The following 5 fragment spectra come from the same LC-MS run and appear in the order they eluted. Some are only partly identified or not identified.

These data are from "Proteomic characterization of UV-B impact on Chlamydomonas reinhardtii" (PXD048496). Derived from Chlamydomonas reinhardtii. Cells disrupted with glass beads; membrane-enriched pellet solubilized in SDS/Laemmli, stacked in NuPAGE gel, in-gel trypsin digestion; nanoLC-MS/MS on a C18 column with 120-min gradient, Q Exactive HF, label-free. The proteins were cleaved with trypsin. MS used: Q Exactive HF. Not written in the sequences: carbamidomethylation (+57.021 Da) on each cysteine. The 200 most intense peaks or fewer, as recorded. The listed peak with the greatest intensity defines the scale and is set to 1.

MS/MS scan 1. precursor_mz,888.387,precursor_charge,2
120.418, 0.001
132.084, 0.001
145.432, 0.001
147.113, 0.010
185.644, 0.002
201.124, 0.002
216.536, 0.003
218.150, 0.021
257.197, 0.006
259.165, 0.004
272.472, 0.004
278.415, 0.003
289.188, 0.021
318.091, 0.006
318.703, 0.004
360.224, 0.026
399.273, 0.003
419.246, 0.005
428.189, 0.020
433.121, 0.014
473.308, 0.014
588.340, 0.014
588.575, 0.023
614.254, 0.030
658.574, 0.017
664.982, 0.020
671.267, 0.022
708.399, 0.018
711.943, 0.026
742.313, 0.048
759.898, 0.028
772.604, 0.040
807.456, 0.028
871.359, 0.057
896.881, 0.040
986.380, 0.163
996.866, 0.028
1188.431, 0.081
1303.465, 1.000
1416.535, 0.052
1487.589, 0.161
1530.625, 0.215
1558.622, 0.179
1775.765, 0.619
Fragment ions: 147.113 (y1) | 218.150 (y2) | 289.188 (y3) | 360.224 (y4) | 473.308 (y5) | 588.340 (y6) | 428.189 (b4) | 614.254 (b6) | 671.267 (b7) | 742.313 (b8) | 871.359 (b9) | 986.380 (b10) | 1188.431 (b12) | 1303.465 (b13) | 1416.535 (b14) | 1487.589 (b15) | 1558.622 (b16) | 201.124 (y2-NH3) | 1530.625 (a16) | 1775.765 (p) | 318.091 (int. DSD) | 433.121 (int. DSDD)
Proposed peptide: (+27.99)-RGGEGEGAEDSDDIAAAK
Estimated probability: 70%

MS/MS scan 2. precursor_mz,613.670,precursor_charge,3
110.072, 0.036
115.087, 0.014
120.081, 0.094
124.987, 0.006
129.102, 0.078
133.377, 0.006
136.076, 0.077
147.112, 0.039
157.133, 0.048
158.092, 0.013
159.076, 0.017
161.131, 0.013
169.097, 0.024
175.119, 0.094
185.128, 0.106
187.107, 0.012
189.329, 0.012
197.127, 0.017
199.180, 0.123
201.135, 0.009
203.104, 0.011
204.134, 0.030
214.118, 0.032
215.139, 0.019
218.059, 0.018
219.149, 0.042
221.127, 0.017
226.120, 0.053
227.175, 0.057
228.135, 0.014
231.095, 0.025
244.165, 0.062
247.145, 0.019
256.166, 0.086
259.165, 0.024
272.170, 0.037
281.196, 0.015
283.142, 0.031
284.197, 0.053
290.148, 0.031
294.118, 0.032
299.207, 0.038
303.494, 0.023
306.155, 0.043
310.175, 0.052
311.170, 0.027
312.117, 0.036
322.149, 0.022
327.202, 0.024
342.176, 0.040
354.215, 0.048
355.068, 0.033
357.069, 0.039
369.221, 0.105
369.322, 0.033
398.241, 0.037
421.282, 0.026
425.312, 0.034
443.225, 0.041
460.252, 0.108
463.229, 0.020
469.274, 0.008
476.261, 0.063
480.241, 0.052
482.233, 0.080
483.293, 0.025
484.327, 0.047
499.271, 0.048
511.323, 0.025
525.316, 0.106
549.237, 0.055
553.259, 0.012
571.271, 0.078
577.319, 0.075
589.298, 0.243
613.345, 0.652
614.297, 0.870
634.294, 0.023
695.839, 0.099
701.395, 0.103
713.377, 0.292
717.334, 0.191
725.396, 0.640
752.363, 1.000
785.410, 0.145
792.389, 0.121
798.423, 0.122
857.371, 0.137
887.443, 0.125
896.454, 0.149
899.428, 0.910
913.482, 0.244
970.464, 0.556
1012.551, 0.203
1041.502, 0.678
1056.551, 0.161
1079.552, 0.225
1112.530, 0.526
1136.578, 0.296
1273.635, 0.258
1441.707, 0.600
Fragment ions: 147.112 (y1) | 244.165 (y2) | 725.396 (y6) | 1079.552 (y10) | 1136.578 (y11) | 1273.635 (y12) | 1441.707 (y14) | 227.175 (b2) | 284.197 (b3) | 129.102 (y1-H2O) | 354.215 (y3-H2O) | 306.155 (y5-NH3 2+) | 199.180 (a2) | 226.120 (int. GPA) | 482.233 (int. PQQQ) | 110.072 (immonium H)
Proposed peptide: LLGLPAHGPAADPQQQPK selected as M+1
Estimated probability: 99%

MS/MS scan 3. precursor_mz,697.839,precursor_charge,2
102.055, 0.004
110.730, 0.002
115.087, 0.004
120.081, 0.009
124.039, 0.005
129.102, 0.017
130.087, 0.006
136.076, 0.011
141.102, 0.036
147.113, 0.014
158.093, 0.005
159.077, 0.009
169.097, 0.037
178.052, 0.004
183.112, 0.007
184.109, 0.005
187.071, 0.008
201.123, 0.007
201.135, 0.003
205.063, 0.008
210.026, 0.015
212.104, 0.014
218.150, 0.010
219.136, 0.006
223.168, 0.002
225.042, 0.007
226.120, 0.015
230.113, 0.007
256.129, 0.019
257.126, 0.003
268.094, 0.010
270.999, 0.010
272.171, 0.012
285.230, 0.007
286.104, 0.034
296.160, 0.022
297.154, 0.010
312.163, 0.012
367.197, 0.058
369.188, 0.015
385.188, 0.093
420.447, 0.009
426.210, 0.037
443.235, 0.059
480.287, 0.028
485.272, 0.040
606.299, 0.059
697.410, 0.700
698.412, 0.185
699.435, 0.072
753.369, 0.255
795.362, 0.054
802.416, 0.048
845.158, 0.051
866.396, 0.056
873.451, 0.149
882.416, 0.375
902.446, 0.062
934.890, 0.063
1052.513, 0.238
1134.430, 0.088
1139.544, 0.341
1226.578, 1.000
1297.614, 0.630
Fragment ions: 443.235 (y4) | 606.299 (y5) | 753.369 (y6) | 882.416 (y7) | 1052.513 (y9) | 1139.544 (y10) | 1226.578 (y11) | 1297.614 (y12) | 169.097 (b2) | 256.129 (b3) | 158.093 (y1-NH3) | 369.188 (y3-NH3) | 426.210 (y4-NH3) | 141.102 (a2) | 159.077 (int. AS) | 184.109 (int. PN-CO) | 212.104 (int. PN) | 102.055 (immonium E) | 120.081 (immonium F) | 136.076 (immonium Y)
Proposed peptide: PASSGIEFYGPNR
Estimated probability: 99%

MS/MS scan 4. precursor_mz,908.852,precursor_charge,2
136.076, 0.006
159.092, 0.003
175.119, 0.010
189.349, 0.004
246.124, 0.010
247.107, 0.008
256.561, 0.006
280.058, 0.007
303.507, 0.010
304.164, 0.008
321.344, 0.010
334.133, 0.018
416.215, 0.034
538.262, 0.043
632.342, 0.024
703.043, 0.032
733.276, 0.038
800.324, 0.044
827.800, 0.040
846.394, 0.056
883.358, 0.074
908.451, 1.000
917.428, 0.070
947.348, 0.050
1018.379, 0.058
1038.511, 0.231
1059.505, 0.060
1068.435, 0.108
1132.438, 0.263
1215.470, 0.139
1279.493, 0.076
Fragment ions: 175.119 (y1) | 304.164 (y2) | 538.262 (y4) | 947.348 (y7) | 1018.379 (y8) | 1132.438 (y9) | 1279.493 (y10) | 733.276 (y11 2+) | 1215.470 (y10-CH4SO) | 247.107 (b2-H2O) | 334.133 (b3-H2O) | 136.076 (immonium Y) | 159.092 (immonium W)
Proposed peptide: YTSWM(+15.99)NAMM(+31.99)DSFER
Estimated probability: 50%
Close rivals: YTSWM(+15.99)NAM(+31.99)MDSFER, 40%

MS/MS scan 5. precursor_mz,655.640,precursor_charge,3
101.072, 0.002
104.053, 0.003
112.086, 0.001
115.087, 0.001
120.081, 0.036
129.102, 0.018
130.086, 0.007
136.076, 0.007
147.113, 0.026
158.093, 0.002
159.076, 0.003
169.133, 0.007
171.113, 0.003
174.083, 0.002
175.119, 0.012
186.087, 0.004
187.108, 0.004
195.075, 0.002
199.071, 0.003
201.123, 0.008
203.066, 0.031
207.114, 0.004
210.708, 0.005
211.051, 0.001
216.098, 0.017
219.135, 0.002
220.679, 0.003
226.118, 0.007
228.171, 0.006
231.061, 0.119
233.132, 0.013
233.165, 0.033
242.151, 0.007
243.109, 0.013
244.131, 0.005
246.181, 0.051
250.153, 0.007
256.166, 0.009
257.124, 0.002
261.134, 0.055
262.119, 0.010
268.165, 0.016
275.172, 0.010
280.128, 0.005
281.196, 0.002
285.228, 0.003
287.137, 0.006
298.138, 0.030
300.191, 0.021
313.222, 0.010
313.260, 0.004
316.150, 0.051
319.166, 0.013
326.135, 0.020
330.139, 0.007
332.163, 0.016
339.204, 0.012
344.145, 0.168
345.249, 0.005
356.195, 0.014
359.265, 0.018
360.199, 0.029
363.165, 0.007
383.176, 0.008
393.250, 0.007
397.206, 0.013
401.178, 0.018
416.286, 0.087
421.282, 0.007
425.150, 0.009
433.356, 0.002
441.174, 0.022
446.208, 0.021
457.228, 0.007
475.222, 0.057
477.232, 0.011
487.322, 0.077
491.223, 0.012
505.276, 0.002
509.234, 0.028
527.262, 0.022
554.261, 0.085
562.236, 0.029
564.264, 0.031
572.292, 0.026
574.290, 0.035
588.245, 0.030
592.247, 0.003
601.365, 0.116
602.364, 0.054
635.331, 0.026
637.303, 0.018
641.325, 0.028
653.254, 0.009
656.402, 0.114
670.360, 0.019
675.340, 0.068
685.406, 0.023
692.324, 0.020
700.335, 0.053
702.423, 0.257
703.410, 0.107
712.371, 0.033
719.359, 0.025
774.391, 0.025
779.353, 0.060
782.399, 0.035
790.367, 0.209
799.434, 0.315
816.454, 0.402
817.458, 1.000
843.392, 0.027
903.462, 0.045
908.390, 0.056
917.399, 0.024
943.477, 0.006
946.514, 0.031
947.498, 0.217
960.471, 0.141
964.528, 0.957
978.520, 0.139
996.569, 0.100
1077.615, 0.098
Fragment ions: 147.113 (y1) | 275.172 (y3) | 477.232 (y5) | 564.264 (y6) | 692.324 (y7) | 779.353 (y8) | 908.390 (y9) | 268.165 (b3) | 397.206 (b4) | 641.325 (b6) | 712.371 (b7) | 843.392 (b8) | 129.102 (y1-H2O) | 130.086 (y1-NH3) | 201.123 (y2-NH3) | 250.153 (b3-H2O) | 169.133 (a2) | 101.072 (immonium Q) | 104.053 (immonium M) | 120.081 (immonium F)
Proposed peptide: PVAEPFAMDVESQSSDGAK
Estimated probability: 90%